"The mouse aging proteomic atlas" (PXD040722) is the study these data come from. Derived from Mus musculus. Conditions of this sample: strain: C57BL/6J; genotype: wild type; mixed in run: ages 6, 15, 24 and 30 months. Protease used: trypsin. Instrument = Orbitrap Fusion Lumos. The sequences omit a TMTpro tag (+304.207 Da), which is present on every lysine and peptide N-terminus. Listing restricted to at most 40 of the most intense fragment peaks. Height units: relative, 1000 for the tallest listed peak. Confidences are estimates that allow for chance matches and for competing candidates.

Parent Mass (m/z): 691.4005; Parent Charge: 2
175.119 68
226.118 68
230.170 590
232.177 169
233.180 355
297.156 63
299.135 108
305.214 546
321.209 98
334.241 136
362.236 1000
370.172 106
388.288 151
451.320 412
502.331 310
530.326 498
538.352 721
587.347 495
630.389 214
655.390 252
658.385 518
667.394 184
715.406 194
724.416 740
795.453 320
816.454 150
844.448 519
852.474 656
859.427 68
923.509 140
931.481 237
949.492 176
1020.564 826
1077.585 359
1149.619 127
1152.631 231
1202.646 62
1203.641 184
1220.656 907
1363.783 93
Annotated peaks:
mz,ion
226.118,internal PAG
297.156,internal PAGA
305.214,tag ion
334.241,a1+
362.236,b1+
451.320,y1+
502.331,a3+
530.326,b3+
538.352,y2+
587.347,b4+
630.389,a5+
658.385,b5+
667.394,y3+
715.406,b6+
724.416,y4+
795.453,y5+
816.454,a7+
844.448,b7+
852.474,y6+
923.509,y7+
931.481,b8+
1020.564,y8+
Best hit: GPAGAGESK
Estimated confidence: 99%
PTMs: only the fixed ones
Formula: C47[13C]14H102N12[15N]4O19
Monoisotopic mass: 1380.7858 Da
Error: +0.5 ppm
Intensity explained: 69%
Bonds covered: 8 of 8
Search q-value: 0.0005
Protein match: Transthyretin (Ttr, P07309)
Organism: Mus musculus
Observed mass: 1380.786 Da
Specificity: one end was not made by the enzyme